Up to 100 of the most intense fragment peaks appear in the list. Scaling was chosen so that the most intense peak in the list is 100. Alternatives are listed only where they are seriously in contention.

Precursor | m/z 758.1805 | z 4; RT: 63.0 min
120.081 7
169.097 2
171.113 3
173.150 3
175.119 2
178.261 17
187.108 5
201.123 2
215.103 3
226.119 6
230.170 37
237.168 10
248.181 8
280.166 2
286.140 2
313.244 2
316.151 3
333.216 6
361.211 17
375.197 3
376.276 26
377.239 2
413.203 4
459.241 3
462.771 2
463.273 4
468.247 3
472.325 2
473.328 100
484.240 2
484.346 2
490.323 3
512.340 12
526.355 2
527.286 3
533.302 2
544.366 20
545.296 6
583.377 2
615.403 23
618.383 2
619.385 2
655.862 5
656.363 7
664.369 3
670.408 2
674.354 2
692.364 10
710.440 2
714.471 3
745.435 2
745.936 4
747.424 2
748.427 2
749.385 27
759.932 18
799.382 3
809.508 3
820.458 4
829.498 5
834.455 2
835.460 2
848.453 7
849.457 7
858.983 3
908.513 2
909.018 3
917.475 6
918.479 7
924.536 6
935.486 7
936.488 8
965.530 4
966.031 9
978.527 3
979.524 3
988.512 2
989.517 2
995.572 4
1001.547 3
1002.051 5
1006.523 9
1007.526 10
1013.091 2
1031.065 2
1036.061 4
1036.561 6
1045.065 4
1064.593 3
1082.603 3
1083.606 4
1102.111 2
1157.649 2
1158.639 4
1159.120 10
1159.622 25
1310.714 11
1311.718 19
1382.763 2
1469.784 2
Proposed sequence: (+229.16)-MPSFGVSAPGK(+229.16)PTVDASLDVAAPK(+229.16) [0.99]
Modified residues: a TMT 6/10/11-plex tag on the N-terminus, a TMT 6/10/11-plex tag on K11 and a TMT 6/10/11-plex tag on K24 | Molecular formula: C128[13C]12H228N29[15N]3O39S | Precursor error: +1.8 ppm | Matched intensity: 62% | Bonds covered: 14 of 23 | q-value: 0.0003 | Protein's organism: Cricetulus griseus | Measured neutral mass: 3028.693 Da
Assigned peaks: 120.081 (immonium F), 169.097 (AP internal), 171.113 (VA internal), 187.108 (VS internal), 201.123 (TV internal), 215.103 (VD internal), 226.119 (APG internal), 230.170 (cleaved tag), 237.168 (y2²⁺), 286.140 (VDA internal), 316.151 (TVD internal), 333.216 (a1), 361.211 (b1), 376.276 (y1), 413.203 (PTVD internal), 473.328 (y2), 484.240 (PTVDA internal), 512.340 (PGK(+229.16) internal), 526.355 (y3-H2O), 527.286 (b3-H2O), 544.366 (y3), 545.296 (b3), 583.377 (APGK(+229.16) internal), 615.403 (y4), 664.369 (a4), 674.354 (b4-H2O), 692.364 (b4), 710.440 (PGK(+229.16)PT internal), 714.471 (y5), 749.385 (b5), 809.508 (PGK(+229.16)PTV internal), 820.458 (a6), 829.498 (y6), 848.453 (b6), 849.457 (b6 M+1), 917.475 (b7-H2O), 935.486 (b7), 936.488 (b7 M+1), 965.530 (b15²⁺), 978.527 (a8), 979.524 (a8 M+1), 988.512 (b8-H2O), 989.517 (b8-H2O M+1), 1006.523 (b8), 1007.526 (b8 M+1)

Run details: Sample species: Cricetulus griseus. Conditions of this sample: tmt channels: CHO-K1-IgG cells, CHL-YN-IgG cells, lung tissue (triplicates); fraction: 24. The protein sample was treated with trypsin for digestion. These are HCD spectra acquired on Orbitrap Fusion Lumos.